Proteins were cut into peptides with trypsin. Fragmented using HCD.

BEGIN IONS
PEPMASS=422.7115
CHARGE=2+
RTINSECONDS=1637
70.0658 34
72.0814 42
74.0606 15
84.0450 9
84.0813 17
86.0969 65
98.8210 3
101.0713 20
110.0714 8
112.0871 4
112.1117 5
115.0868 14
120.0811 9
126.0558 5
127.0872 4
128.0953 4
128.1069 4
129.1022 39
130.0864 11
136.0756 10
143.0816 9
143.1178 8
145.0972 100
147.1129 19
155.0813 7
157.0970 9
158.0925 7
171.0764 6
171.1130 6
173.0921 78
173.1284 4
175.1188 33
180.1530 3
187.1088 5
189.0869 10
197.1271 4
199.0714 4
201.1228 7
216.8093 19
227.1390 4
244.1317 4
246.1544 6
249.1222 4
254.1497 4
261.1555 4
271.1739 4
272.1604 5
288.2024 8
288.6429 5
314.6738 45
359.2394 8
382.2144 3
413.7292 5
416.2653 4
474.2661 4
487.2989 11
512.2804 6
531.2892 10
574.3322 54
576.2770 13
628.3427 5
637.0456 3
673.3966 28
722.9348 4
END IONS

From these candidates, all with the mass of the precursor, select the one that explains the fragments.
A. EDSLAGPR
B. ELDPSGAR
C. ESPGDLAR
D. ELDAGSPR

Answer: C
b and y ions that find a matching peak: 1 for A, 3 for B, 7 for C and 2 for D.

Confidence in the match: firm, 99%
Identified fragments:
70.0658	P immonium
84.0450	E-H2O immonium
86.0969	L/I immonium
112.0871	R-NH3 immonium
158.0925	y(1)-NH3
175.1188	y(1)
189.0869	a(2)
199.0714	b(2)-H2O
246.1544	y(2)
314.6738	y(6)^2+
359.2394	y(3)
474.2661	y(4)
531.2892	y(5)
628.3427	y(6)